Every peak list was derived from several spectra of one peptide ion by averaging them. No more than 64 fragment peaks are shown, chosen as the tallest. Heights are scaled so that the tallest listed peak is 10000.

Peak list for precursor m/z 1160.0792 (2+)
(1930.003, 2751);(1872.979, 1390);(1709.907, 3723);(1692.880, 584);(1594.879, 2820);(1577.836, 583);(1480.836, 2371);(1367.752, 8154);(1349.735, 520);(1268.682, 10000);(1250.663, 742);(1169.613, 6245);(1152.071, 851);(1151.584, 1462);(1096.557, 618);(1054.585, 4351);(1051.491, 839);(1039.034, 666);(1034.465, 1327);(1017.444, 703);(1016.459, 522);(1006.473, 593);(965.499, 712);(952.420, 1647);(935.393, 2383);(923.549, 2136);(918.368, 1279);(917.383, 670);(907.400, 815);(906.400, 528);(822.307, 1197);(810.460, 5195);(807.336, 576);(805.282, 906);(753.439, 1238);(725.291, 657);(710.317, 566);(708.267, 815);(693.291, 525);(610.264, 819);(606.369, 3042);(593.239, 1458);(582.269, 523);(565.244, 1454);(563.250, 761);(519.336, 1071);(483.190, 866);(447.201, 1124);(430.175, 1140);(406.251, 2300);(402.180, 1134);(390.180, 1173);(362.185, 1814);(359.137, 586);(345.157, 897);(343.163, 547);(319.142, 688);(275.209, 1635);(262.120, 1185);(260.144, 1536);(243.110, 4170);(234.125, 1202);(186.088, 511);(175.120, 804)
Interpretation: GANFGYDNLVVDMLGFSIMKK
How sure: 99%
Other contenders: none
PTMs: none
Chemical formula: C105H163N25O30S2
Theoretical neutral mass: 2318.1439 Da
Species: Escherichia coli
Residues whose order the peaks leave open: G1-N3
Labelled peaks:
m/z 1268.68: y(11)
m/z 1367.75: y(12)
m/z 1169.61: y(10)
m/z 810.46: y(7)
m/z 1054.59: y(9)
m/z 243.11: b(3)
m/z 1709.91: y(15)
m/z 606.37: y(5)
m/z 1594.88: y(14)
m/z 1930.00: y(17)
m/z 935.39: b(9)-NH3
m/z 1480.84: y(13)
m/z 406.25: y(3)
m/z 923.55: y(8)
m/z 362.19: a(4)
m/z 952.42: b(9)
m/z 275.21: y(2)
m/z 260.14: int(MK)
m/z 593.24: b(6)-NH3
m/z 1872.98: y(16)
m/z 1034.47: b(10)-NH3
m/z 753.44: y(6)
m/z 234.13: int(NF-CO)
m/z 822.31: b(8)-NH3
m/z 262.12: int(NF)
m/z 390.18: b(4)
m/z 430.18: b(5)-NH3
m/z 447.20: b(5)
m/z 519.34: y(4)
m/z 483.19: int(FGYD)
m/z 1051.49: b(10)
m/z 610.26: b(6)
m/z 708.27: b(7)-NH3
m/z 1250.66: y(11)-H2O
m/z 965.50: y(17)++
m/z 319.14: int(NFG)
m/z 1039.03: y(18)++
m/z 725.29: b(7)
m/z 1692.88: y(15)-NH3
m/z 343.16: int(DNL)
m/z 582.27: a(6)
m/z 1349.74: y(12)-H2O
m/z 186.09: int(AN)

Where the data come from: The material is from Escherichia coli. Fragmentation: HCD.